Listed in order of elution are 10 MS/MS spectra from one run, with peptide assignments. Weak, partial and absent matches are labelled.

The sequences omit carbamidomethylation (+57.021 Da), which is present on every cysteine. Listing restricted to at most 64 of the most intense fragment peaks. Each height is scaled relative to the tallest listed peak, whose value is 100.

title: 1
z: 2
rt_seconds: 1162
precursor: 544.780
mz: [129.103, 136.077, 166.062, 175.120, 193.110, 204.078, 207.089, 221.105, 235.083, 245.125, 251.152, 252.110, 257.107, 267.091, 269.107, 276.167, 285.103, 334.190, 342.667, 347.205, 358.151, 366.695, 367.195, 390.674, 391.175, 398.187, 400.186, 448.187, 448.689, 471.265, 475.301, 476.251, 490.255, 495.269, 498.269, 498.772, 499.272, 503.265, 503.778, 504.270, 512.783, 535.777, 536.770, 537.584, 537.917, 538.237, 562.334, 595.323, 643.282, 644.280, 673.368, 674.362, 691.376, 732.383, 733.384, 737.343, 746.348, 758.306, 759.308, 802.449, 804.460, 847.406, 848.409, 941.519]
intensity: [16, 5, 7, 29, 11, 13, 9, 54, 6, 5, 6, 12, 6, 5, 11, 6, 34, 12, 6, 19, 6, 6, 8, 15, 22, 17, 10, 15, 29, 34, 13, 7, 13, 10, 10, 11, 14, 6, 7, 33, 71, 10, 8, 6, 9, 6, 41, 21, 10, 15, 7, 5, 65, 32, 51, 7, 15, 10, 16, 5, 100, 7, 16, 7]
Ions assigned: 804.460 = y7; 512.783 = precursor-CH4SO++; 691.376 = y6; 221.105 = b2-CH4SO; 562.334 = y5; 285.103 = b2; 471.265 = y8++; 175.120 = y1; 347.205 = y3; 398.187 = b3; 475.301 = y4; 334.190 = b3-CH4SO; 535.777 = precursor-H2O++; 941.519 = y8; 673.368 = y6-H2O; 257.107 = a2; 276.167 = y2; 267.091 = b2-H2O
Possible sequences:
- M[Oxidation]HLESKATR (prob. 99%)

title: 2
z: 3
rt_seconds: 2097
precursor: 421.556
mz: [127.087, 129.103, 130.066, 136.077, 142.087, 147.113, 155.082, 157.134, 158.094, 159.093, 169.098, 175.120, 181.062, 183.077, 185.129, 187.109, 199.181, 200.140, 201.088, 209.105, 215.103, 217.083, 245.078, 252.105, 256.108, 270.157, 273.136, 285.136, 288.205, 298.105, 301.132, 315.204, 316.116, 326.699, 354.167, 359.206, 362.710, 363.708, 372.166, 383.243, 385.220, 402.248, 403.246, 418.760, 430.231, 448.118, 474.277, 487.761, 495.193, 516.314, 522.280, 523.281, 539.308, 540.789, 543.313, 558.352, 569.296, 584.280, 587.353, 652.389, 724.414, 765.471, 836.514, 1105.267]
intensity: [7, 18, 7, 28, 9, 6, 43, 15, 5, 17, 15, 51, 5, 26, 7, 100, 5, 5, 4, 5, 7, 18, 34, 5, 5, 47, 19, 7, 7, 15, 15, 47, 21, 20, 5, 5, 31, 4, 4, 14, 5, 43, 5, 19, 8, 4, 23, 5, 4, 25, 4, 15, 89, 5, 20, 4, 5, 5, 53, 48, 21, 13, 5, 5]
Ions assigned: no assignments
Possible sequences: no peptide assigned

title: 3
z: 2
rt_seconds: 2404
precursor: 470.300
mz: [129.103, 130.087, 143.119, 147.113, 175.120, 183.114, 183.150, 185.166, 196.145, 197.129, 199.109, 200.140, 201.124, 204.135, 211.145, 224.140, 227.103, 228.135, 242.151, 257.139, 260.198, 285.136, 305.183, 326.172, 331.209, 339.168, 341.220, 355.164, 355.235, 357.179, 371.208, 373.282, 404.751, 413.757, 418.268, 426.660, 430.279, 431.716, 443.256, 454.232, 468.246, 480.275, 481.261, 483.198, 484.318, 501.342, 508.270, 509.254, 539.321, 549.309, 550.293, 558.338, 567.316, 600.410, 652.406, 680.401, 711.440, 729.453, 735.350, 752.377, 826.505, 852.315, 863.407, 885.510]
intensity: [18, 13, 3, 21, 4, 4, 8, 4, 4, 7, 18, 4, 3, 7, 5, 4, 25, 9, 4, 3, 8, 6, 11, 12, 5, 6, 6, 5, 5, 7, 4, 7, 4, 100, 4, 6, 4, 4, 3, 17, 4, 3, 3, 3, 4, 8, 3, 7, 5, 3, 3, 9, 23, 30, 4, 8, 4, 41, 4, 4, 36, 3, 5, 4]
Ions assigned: 413.757 = y7++; 729.453 = y6; 826.505 = y7; 600.410 = y5; 227.103 = internal PE; 567.316 = b5; 147.113 = y1; 129.103 = y1-H2O; 199.109 = internal PE-CO; 454.232 = internal PEVQ; 130.087 = y1-NH3; 326.172 = internal PEV; 228.135 = internal VQ; 260.198 = y2; 183.150 = a2; 680.401 = b6; 501.342 = y4; 357.179 = internal EVQ; 373.282 = y3; 341.220 = internal VQL; 339.168 = internal EVQ-H2O; 539.321 = a5; 355.235 = internal QLL; 211.145 = b2; 404.751 = y7-H2O++; 242.151 = internal QL; 200.140 = internal VQ-CO; 652.406 = a6; 484.318 = y4-NH3; 711.440 = y6-H2O; 549.309 = b5-H2O; 550.293 = b5-NH3
Possible sequences:
- LPEVQLLK (prob. 99%)

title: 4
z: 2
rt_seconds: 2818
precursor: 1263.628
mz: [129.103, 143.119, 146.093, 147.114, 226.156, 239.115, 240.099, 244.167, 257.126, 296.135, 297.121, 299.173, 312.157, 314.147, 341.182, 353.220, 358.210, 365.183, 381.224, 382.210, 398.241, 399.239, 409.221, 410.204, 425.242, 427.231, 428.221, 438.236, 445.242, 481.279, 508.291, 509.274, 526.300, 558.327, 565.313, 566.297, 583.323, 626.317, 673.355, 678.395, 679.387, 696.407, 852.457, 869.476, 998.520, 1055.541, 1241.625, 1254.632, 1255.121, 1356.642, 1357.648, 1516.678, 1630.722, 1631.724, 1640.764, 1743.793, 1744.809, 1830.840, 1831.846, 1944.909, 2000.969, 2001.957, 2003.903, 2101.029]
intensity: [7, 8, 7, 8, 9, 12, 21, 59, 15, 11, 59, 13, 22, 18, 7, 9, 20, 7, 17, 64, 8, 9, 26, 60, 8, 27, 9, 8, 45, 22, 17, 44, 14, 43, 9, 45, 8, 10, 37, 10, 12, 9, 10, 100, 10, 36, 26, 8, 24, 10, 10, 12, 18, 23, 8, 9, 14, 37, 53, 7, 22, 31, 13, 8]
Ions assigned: 869.476 = y8; 410.204 = b4-NH3; 244.167 = y2; 297.121 = b3-NH3; 1831.846 = y16 isotope; 566.297 = b6-NH3; 445.242 = y4; 509.274 = b5-NH3; 558.327 = y5; 1830.840 = y16; 673.355 = y6; 1055.541 = y10; 427.231 = b4; 1241.625 = y11; 409.221 = b4-H2O; 1255.121 = precursor-NH3++; 1631.724 = y14 isotope; 312.157 = internal PVD; 240.099 = b2-NH3; 358.210 = y3; 314.147 = b3; 1630.722 = y14; 508.291 = b5-H2O; 257.126 = b2; 1744.809 = y15 isotope; 526.300 = b5; 299.173 = internal QGL; 679.387 = b7-NH3; 239.115 = b2-H2O; 1516.678 = y13; 296.135 = b3-H2O; 678.395 = b7-H2O; 852.457 = y8-NH3; 1357.648 = y12 isotope; 1356.642 = y12; 998.520 = y9; 626.317 = internal PVDISN; 226.156 = y2-H2O; 696.407 = b7; 565.313 = b6-H2O; 428.221 = y4-NH3; 399.239 = a4; 1743.793 = y15; 583.323 = b6; 398.241 = internal QGLV; 147.114 = y1; 425.242 = internal PVDI; 341.182 = y3-NH3; 129.103 = y1-H2O
Possible sequences:
- QQGLVGISLNCDWGEPVDISNPK (prob. 99%)

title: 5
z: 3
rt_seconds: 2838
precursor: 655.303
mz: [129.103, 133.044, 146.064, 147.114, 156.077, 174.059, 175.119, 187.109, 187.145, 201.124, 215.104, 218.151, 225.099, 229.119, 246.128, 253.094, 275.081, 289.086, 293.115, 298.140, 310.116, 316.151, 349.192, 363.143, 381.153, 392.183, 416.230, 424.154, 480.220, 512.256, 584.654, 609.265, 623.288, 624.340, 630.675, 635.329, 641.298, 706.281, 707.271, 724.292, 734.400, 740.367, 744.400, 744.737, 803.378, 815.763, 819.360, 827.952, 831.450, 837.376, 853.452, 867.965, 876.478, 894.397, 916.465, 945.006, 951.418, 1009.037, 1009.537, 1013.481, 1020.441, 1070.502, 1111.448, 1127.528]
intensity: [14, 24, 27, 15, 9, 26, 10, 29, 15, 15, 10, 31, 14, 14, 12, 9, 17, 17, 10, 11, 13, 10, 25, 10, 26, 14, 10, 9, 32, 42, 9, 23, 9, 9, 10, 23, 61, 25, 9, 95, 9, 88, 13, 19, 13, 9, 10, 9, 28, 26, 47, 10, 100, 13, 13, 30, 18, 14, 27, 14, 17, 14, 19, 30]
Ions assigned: 724.292 = b7; 740.367 = y6; 641.298 = y5; 853.452 = y7; 512.256 = y4; 480.220 = b5; 218.151 = y2; 1127.528 = y10; 381.153 = b4; 837.376 = b8; 349.192 = y3; 706.281 = b7-H2O; 133.044 = Imm-C(cam); 609.265 = b6; 1111.448 = b11; 951.418 = b10; 275.081 = internal GGC; 147.114 = y1; 201.124 = y2-NH3; 392.183 = internal VEY; 1070.502 = y9; 225.099 = a2; 129.103 = y1-H2O; 229.119 = internal VE; 1013.481 = y8; 894.397 = b9; 310.116 = b3; 819.360 = b8-H2O; 293.115 = internal EY; 363.143 = b4-H2O; 424.154 = internal EYM; 253.094 = b2; 623.288 = y5-H2O
Possible sequences:
- DHGAVEDLGGCLVEYMAK (prob. 99%)

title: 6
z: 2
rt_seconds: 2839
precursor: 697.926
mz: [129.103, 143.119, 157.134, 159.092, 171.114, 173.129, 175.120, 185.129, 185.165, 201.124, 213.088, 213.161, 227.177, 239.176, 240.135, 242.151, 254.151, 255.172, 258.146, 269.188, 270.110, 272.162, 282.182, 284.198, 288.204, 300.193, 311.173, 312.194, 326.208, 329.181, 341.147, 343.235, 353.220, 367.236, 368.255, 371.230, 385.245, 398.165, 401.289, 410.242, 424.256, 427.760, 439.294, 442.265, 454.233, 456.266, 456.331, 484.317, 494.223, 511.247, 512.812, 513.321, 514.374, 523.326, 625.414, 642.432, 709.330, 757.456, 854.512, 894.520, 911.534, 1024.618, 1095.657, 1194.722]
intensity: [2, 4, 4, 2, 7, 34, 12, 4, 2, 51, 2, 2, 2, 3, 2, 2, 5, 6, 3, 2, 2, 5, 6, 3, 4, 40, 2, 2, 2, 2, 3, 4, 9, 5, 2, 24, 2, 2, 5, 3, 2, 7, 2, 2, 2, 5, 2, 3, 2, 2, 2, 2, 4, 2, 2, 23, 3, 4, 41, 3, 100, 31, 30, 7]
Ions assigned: 911.534 = y8; 201.124 = b2; 854.512 = y7; 300.193 = b3; 173.129 = a2; 1024.618 = y9; 1095.657 = y10; 371.230 = b4; 642.432 = y5; 175.120 = y1; 353.220 = b4-H2O; 171.114 = internal VA; 427.760 = y7++; 1194.722 = y11; 282.182 = b3-H2O; 401.289 = y3; 456.266 = y8++; 288.204 = y2; 157.134 = internal AL-CO; 514.374 = y4; 757.456 = y6; 343.235 = a4; 143.119 = internal VA-CO; 185.129 = internal AL; 341.147 = internal PDQ; 284.198 = internal LVA; 484.317 = b5; 185.165 = internal LV-CO; 270.110 = internal GPD; 213.161 = internal LV; 512.812 = y9++; 454.233 = internal PDQI; 213.088 = internal PD; 242.151 = internal QI; 227.177 = internal IL; 523.326 = b6-H2O
Possible sequences:
- SLVALGPDQILLR (prob. 99%)

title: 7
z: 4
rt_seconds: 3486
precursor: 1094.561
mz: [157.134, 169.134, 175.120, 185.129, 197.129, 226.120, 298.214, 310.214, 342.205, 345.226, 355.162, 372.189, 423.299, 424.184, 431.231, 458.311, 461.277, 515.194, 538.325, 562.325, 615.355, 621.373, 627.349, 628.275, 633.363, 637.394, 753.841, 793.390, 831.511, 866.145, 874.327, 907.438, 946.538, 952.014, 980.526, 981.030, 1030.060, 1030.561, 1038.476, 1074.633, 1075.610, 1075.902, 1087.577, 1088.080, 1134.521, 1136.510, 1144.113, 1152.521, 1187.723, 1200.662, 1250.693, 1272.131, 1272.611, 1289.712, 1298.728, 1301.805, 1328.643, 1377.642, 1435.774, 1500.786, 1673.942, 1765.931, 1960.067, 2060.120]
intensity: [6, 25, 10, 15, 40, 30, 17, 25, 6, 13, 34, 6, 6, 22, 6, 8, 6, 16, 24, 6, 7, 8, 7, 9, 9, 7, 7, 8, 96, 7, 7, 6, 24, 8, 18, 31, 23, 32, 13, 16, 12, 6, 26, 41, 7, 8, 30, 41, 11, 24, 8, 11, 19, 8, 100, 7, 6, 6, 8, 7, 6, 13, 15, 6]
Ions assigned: 1298.728 = y23++; 831.511 = y7; 1152.521 = b11; 1088.080 = y19++ isotope; 197.129 = internal PV; 355.162 = internal PQE; 1030.561 = y18++ isotope; 981.030 = y17++ isotope; 226.120 = internal PQ; 1144.113 = y20++; 1087.577 = y19++; 169.134 = internal PV-CO; 310.214 = internal LPV; 946.538 = y8; 538.325 = internal PVILD; 1200.662 = y21++; 1030.060 = y18++; 980.526 = y17++; 298.214 = b3; 515.194 = internal PQEC; 1074.633 = y9; 185.129 = b2; 345.226 = y3; 1038.476 = b10; 1187.723 = y10; 175.120 = y1; 633.363 = b6; 628.275 = internal PQECL; 458.311 = y4; 1289.712 = y23-H2O++; 621.373 = y5; 793.390 = b7; 952.014 = y16++; 615.355 = b6-H2O; 637.394 = internal PVILDV; 866.145 = y23+++; 1134.521 = b11-H2O; 461.277 = b4; 157.134 = a2; 342.205 = internal ILD; 423.299 = internal LPVI; 907.438 = b9; 562.325 = b5; 1377.642 = b13
Possible sequences:
- LALYTACGGMNPQECLPVILDVGTENEELLKDPLYIGLR (prob. 99%)

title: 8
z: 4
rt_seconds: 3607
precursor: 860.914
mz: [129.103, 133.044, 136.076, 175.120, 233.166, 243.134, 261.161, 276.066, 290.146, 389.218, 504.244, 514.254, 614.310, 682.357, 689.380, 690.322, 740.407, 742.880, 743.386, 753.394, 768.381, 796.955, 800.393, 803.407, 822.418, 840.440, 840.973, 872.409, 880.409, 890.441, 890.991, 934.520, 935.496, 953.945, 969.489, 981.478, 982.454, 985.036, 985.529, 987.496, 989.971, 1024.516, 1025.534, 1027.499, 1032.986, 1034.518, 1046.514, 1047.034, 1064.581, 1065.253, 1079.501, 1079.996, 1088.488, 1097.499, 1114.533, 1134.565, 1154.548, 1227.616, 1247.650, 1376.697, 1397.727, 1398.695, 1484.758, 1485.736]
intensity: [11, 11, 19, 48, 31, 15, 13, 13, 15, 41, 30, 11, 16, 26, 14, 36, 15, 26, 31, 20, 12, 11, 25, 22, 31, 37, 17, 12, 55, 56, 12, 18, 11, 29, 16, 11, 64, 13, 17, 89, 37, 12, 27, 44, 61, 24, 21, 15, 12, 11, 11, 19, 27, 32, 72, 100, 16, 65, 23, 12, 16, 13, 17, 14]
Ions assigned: 1134.565 = b9; 987.496 = b8; 1114.533 = y9; 1227.616 = y10; 982.454 = y17++; 1032.986 = y18++; 890.441 = y7; 880.409 = y15++; 175.120 = y1; 1027.499 = y8; 389.218 = y3; 690.322 = y5; 1097.499 = y19++; 743.386 = y13++ isotope; 233.166 = internal FI-CO; 822.418 = b7-H2O; 504.244 = y4; 953.945 = y16++; 1088.488 = y19-H2O++; 742.880 = y13++; 682.357 = b5; 800.393 = y14++; 1247.650 = b10; 803.407 = y6; 753.394 = b6; 136.076 = Imm-Y; 1484.758 = y13; 1397.727 = y12; 969.489 = b8-H2O; 614.310 = y10++; 290.146 = y2; 243.134 = internal IE; 261.161 = internal FI; 276.066 = internal CD; 1376.697 = b11; 514.254 = y8++; 133.044 = Imm-C(cam)
Possible sequences:
- KYNYIASFFIETGFCDSGILSHSLWDVDR (prob. 99%)

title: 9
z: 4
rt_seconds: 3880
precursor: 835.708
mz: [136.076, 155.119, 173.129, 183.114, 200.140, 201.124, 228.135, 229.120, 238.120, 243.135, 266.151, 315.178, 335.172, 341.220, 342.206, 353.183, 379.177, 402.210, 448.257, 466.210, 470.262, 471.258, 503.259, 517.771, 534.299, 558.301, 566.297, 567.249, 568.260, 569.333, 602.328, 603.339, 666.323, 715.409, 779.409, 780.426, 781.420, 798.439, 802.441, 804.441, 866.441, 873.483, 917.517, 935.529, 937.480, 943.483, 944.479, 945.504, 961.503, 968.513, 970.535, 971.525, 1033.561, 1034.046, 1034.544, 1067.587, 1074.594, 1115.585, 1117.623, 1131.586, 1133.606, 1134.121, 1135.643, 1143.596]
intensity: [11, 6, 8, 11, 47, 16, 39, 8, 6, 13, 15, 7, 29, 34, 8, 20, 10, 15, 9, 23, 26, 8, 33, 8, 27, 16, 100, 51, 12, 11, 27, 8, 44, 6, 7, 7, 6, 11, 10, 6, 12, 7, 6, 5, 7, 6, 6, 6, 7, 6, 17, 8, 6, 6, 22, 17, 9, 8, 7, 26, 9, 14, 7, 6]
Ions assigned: 566.297 = y11++; 200.140 = a2; 666.323 = y6; 228.135 = b2; 341.220 = b3; 503.259 = y5-CH4SO; 534.299 = y11-CH4SO++; 602.328 = y6-CH4SO; 1131.586 = y11; 470.262 = b4; 466.210 = y4; 353.183 = internal PPAS; 1067.587 = y11-CH4SO; 970.535 = y10-CH4SO; 201.124 = internal IS; 266.151 = internal PPA; 402.210 = y4-CH4SO; 243.135 = internal LE; 866.441 = y8; 183.114 = internal IS-H2O; 569.333 = b5; 136.076 = Imm-Y; 798.439 = b7; 802.441 = y8-CH4SO; 379.177 = y3; 1074.594 = b9; 517.771 = y10++; 229.120 = internal EV; 342.206 = internal LEV; 173.129 = internal IS-CO; 961.503 = b8; 873.483 = y9-CH4SO; 779.409 = y7; 780.426 = b7-H2O; 937.480 = y9; 315.178 = y3-CH4SO; 944.479 = b8-NH3; 1033.561 = y19++; 968.513 = y18-NH3++; 943.483 = b8-H2O; 715.409 = y7-CH4SO
Possible sequences:
- NLLEVQTYISILQQIIHTTPPASIVTSGM[Oxidation]R (prob. 99%)

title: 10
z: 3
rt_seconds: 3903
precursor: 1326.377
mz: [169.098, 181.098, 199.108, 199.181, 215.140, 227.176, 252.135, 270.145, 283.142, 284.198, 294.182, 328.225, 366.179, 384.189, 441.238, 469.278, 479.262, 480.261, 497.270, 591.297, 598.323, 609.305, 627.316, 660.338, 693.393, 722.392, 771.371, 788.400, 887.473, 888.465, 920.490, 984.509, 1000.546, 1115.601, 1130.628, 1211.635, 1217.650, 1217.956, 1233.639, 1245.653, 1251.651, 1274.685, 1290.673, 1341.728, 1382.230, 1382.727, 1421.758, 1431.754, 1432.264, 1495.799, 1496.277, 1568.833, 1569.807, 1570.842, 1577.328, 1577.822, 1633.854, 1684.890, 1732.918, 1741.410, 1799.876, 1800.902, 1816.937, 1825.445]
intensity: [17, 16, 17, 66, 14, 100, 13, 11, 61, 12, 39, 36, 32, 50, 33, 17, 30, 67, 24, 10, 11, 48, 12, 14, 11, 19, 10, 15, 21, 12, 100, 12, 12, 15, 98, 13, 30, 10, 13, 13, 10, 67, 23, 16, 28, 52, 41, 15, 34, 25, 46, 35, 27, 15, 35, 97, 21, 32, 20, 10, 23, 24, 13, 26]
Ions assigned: 227.176 = b2; 920.490 = y7; 1130.628 = y9; 1577.822 = b29++; 480.261 = y3; 1274.685 = y11; 199.181 = a2; 283.142 = internal PAN; 1382.727 = y24++ isotope; 384.189 = internal TPAN; 609.305 = y4; 1421.758 = y12; 294.182 = y2; 328.225 = b3; 1568.833 = y13; 1577.328 = y27++; 1432.264 = y25++ isotope; 441.238 = internal PTIE; 1684.890 = b31++; 1217.650 = y10; 1382.230 = y24++; 1825.445 = y32++; 1495.799 = y26++; 497.270 = internal PANTL; 1799.876 = y15; 1633.854 = y28++; 1732.918 = y30-NH3++; 722.392 = y5; 169.098 = internal PA; 199.108 = internal TP; 181.098 = internal TP-H2O; 1115.601 = b10; 1431.754 = y25++; 215.140 = internal LT; 660.338 = internal PANTLY; 1816.937 = y32-NH3++; 252.135 = internal TPA-H2O; 627.316 = internal PTIEW; 284.198 = internal VIA; 693.393 = b7-H2O; 270.145 = internal TPA; 591.297 = y4-H2O; 1741.410 = y30++
Possible sequences:
- ILTPANTLYQVIANRPALLDCAFFGSPLPTIEWFK (prob. 99%)

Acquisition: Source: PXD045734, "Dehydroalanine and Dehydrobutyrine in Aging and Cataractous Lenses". Organism(s): Homo sapiens. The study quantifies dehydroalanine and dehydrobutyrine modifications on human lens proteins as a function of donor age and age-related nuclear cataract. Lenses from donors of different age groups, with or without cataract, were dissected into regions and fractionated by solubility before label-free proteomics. The sample: material: lens fiber cells; extract: urea-insoluble fraction; lens region: outer nucleus. The sample was digested using trypsin. Acquisition details: instrument Q Exactive, fragmentation HCD.